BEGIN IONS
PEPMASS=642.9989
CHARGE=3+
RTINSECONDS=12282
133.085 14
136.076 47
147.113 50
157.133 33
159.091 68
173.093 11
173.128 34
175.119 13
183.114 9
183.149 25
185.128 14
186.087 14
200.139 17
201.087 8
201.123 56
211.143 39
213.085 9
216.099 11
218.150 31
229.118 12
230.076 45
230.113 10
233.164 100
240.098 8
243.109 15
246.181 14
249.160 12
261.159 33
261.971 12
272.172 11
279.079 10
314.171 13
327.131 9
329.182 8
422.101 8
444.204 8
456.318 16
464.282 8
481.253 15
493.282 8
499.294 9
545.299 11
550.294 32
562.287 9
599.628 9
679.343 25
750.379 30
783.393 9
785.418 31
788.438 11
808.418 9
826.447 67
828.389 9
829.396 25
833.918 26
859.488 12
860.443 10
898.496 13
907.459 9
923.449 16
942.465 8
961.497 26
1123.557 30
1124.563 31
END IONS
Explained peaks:
147.113 y1 +K
218.150 y2 +A
808.418 y7
923.449 y8 +D
1123.557 y10 +SL
562.287 y10²⁺
783.393 y14²⁺
833.918 y15²⁺ +T
907.459 y16²⁺ +F
261.159 b2 +LF
200.139 y2-H2O
201.123 y2-NH3
329.182 y3-H2O
233.164 a2
1124.563 y10 M+1
Possible sequences:
1) LFTNQTVSLDFDKAEAK	near certain
Mods: none
Chemical formula: C86H135N21O29
Error: +0.7 ppm
Explained intensity: 32%
Bonds covered: 8 of 16
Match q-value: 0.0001
Protein match: Thioredoxin-like protein 1 (TRIADDRAFT_30625, B3S7S6)
Protein positions: 199-215
Precursor neutral mass: 1925.975 Da
Residues whose order the peaks leave open: N4-V7, S8-L9, F11-E15

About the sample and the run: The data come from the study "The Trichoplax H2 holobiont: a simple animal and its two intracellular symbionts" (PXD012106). Species: Trichoplax sp. H2. The digest was prepared with trypsin. How were the spectra acquired? On Q Exactive, using HCD.